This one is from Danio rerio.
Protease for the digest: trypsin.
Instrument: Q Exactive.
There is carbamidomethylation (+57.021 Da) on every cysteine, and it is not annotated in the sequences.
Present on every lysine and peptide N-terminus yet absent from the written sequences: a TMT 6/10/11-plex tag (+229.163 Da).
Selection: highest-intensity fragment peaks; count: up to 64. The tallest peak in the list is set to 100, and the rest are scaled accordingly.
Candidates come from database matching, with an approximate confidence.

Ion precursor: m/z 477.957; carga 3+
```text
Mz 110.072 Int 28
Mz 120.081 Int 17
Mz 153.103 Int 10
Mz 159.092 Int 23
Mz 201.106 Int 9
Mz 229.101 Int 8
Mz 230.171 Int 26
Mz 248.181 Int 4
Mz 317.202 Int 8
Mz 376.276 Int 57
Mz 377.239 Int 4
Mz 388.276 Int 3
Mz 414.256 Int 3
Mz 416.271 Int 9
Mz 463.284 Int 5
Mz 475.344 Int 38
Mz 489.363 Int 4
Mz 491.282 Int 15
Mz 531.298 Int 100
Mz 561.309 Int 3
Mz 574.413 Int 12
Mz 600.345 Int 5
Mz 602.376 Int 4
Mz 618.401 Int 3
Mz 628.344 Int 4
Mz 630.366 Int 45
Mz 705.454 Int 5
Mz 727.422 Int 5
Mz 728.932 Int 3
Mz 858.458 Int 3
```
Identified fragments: 376.276 (y1 +K); 475.344 (y2 +V); 574.413 (y3 +V); 705.454 (y4 +M); 317.202 (b1 +S); 416.271 (b2 +V); 531.298 (b3 +D); 630.366 (b4 +V); 727.422 (b5 +P); 858.458 (b6 +M); 388.276 (a2); 602.376 (a4); 201.106 (internal-PM-CO); 229.101 (internal-PM); 230.171 (whole tag)
Peptide: SVDVPMVVK (99%)
Modified residues: only the fixed ones | Formula: C59[13C]8H116N12[15N]2O17S | Monoisotopic mass: 1430.8573 Da | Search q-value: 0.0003 | Protein's organism: Danio rerio | Peptide ends: one end was not made by the enzyme | Residues whose order the peaks leave open: none